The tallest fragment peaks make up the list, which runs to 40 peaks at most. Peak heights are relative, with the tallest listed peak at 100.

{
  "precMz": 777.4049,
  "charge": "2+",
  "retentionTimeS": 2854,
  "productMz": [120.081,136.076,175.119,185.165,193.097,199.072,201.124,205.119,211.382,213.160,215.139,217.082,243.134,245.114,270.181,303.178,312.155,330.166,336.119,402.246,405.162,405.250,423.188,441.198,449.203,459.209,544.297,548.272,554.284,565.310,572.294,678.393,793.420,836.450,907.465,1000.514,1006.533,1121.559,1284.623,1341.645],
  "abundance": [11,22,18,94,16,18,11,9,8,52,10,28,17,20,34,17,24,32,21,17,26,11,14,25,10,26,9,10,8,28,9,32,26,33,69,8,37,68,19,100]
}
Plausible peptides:
1. VLGYDVNDLYVQR	confident, 99%
Formula: C70H108N18O22 | Error: +4.3 ppm | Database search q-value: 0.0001 | Protein: Squalene-hopene-cyclase (shc, P73914)
Peak identities: 175.12 y1+; 303.18 y2+; 402.25 y3+; 565.31 y4+; 678.39 y5+; 793.42 y6+; 907.47 y7+; 1006.53 y8+; 1121.56 y9+; 1284.62 y10+; 1341.65 y11+; 213.16 b2+; 270.18 b3+; 548.27 b5+; 185.17 a2+; 336.12 int. GYD; 449.20 int. LGYD; 136.08 imm. Y

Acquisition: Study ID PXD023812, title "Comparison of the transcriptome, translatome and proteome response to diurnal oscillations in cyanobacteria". The sample analysed here came from Synechocystis sp. PCC 6803 substr. GT-I. Digestion of the proteins employed trypsin. Instrument = Q Exactive HF; fragmentation = HCD.